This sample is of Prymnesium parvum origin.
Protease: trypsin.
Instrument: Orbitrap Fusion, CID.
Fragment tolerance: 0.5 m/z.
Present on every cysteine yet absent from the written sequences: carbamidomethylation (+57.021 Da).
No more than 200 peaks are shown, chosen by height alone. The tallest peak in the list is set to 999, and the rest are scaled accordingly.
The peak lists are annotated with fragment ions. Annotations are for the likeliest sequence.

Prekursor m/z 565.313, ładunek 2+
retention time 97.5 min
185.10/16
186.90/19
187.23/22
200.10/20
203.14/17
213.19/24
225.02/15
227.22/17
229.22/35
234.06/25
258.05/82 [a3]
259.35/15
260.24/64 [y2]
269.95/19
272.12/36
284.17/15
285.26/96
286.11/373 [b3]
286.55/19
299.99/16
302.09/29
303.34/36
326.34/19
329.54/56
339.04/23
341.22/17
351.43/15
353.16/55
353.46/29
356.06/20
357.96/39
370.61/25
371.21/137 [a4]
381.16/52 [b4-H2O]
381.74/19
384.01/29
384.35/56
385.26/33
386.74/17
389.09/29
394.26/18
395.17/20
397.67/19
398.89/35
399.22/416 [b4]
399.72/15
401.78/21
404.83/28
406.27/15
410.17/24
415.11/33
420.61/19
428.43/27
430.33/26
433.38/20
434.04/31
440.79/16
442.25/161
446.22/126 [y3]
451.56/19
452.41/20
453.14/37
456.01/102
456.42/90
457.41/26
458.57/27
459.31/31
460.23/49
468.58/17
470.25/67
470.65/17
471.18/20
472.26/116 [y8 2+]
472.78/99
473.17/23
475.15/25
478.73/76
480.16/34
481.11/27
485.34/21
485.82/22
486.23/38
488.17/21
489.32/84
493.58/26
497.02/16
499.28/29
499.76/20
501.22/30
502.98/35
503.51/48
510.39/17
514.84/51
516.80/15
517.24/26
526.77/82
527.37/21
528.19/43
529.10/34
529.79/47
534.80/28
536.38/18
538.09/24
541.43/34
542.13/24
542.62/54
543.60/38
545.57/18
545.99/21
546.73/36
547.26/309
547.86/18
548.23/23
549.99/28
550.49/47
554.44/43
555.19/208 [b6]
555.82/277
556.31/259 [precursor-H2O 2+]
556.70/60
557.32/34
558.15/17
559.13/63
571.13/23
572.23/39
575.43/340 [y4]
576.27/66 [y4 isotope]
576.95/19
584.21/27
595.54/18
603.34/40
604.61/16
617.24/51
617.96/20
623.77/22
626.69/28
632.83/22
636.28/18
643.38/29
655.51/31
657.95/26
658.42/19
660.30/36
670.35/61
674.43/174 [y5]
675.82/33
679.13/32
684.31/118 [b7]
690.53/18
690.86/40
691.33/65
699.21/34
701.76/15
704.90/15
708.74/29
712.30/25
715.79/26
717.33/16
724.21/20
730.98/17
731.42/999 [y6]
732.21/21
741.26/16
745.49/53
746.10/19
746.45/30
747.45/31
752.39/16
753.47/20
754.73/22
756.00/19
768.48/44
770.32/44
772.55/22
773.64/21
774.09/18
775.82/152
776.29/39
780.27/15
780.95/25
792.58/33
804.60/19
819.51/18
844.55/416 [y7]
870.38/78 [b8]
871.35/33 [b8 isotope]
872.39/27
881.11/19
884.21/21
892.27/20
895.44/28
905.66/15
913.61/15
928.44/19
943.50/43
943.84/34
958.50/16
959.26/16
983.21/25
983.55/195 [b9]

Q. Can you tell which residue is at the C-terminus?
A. Lysine, symbol K.

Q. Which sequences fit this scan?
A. ADVLGVEWIK, 99%

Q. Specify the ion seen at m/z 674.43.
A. The ion observed at m/z 674.43 is y5. It represents the last 5 residues (VEWIK), charge 1+.